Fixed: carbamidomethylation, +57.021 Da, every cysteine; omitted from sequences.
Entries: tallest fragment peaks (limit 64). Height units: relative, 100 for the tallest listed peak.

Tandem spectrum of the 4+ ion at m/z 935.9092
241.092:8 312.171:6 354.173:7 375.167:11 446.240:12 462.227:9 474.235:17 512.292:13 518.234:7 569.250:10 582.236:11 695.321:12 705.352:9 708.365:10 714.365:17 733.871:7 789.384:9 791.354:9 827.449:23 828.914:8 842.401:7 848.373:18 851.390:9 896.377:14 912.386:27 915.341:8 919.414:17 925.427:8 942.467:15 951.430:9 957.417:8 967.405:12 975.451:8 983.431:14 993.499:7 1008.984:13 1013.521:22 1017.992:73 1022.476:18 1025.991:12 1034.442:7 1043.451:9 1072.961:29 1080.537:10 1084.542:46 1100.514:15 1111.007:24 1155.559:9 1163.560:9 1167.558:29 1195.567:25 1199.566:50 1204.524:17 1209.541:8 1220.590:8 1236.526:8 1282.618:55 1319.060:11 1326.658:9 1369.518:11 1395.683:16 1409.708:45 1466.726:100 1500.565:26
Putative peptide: NGSIIEPDSKLDWAANLSHQMGYDDAGCIEM(ox)MR [very low, 30%] / NGSIIEPDSKLDWAANLSHQMGYDDAGCIEMM(ox)R [very low, 25%] / NGSIIEPDSKLDWAANLSHQM(ox)GYDDAGCIEMMR [very low, 5%]
Too few site-determining ions to place the modification firmly.
Matched peaks for the first candidate: b(3)-H2O = 241.092, b(4)-H2O = 354.173, y(4) = 582.236, y(5) = 695.321, y(6)-CH4SO = 791.354, y(7)-CH4SO = 848.373, y(7) = 912.386, y(15)++ = 915.341, y(8)-CH4SO = 919.414, y(9)-CH4SO = 1034.442, b(20)-NH3++ = 1080.537, y(32)+++ = 1209.541, y(21)++ = 1236.526

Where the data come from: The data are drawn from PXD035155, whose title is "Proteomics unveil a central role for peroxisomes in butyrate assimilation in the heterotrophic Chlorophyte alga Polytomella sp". Sample from Polytomella sp. SAG 198.80. The sample: strain: SAG 198.80; material: cells; medium: HAP medium with acetate (1 gC/L); time: exponential growth phase. Peptides were produced with trypsin as the protease. Instrument used: Q Exactive HF.